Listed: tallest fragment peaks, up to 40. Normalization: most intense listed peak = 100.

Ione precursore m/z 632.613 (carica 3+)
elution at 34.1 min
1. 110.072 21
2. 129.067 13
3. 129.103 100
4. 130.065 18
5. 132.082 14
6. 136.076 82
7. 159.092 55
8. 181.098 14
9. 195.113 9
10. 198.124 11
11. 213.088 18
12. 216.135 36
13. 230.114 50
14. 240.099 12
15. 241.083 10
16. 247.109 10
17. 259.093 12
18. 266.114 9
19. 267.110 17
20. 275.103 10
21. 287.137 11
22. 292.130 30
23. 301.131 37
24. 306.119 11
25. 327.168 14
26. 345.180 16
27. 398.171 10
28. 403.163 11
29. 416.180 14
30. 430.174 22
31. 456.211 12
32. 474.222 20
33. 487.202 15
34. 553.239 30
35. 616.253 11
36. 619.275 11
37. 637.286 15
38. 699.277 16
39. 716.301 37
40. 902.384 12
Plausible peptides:
#1 SKEEYQQTWYHEGPN | confident, 99%
PTMs: none; Matched intensity: 72%; Neutral mass: 1894.817 Da
Marked peaks:
1. 110.072 21 (immonium H)
2. 129.067 13 (unassigned)
3. 129.103 100 (unassigned)
4. 130.065 18 (unassigned)
5. 132.082 14 (unassigned)
6. 136.076 82 (immonium Y)
7. 159.092 55 (immonium W)
8. 181.098 14 (unassigned)
9. 195.113 9 (unassigned)
10. 198.124 11 (b2-H2O)
11. 213.088 18 (y2-NH3)
12. 216.135 36 (b2)
13. 230.114 50 (y2)
14. 240.099 12 (unassigned)
15. 241.083 10 (int EE-H2O)
16. 247.109 10 (unassigned)
17. 259.093 12 (int EE)
18. 266.114 9 (unassigned)
19. 267.110 17 (int HE)
20. 275.103 10 (unassigned)
21. 287.137 11 (y3)
22. 292.130 30 (int YQ)
23. 301.131 37 (int YH)
24. 306.119 11 (unassigned)
25. 327.168 14 (b3-H2O)
26. 345.180 16 (b3)
27. 398.171 10 (y4-H2O)
28. 403.163 11 (unassigned)
29. 416.180 14 (y4)
30. 430.174 22 (int YHE)
31. 456.211 12 (b4-H2O)
32. 474.222 20 (b4)
33. 487.202 15 (unassigned)
34. 553.239 30 (y5)
35. 616.253 11 (int WYHE)
36. 619.275 11 (b5-H2O)
37. 637.286 15 (b5)
38. 699.277 16 (y6-NH3)
39. 716.301 37 (y6)
40. 902.384 12 (y7)

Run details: The sample material stems from Homo sapiens. How were the ions fragmented? By HCD.